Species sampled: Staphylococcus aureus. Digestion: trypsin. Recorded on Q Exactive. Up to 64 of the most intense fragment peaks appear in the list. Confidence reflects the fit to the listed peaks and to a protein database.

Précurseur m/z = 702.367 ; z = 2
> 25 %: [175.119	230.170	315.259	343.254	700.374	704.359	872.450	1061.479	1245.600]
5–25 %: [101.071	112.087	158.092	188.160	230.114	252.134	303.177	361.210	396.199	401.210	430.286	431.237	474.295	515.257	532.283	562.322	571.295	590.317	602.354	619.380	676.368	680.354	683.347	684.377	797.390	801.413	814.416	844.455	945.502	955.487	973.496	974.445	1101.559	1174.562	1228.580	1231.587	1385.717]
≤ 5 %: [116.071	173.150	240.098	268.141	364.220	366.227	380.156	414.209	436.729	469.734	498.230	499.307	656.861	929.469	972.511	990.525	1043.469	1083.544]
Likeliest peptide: [TMT6plex]-ISC[Carbamidomethyl]NPATQQR
P(correct): 0.99
Modified residues: a TMT 6/10/11-plex tag on the N-terminus and carbamidomethylation on C3; Calculated monoisotopic mass: 1402.7190 Da; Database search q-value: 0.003; Organism: Staphylococcus aureus; Measured neutral mass: 1402.719 Da; Specificity: one end was not made by the enzyme
Fragment assignments:
ion	m/z
cleaved tag	230.170
y9	1061.479
b4	704.359
y6	700.374
b1	343.254
a1	315.259
y1	175.119
b6	872.450
b3	590.317
b7	973.496
y8	974.445
y7	814.416
a4	676.368
b2	430.286
y6-NH3	683.347
a6	844.455
a3	562.322
b8	1101.559
Q immonium	101.071
y7-NH3	797.390
y1-NH3	158.092
b5	801.413
y4	532.283
a7	945.502
y2	303.177
y3	431.237
b7-H2O	955.487
R-NH3 immonium	112.087
y4-NH3	515.257
int TQ	230.114
y3-NH3	414.209
b8-H2O	1083.544
y9-H2O	1043.469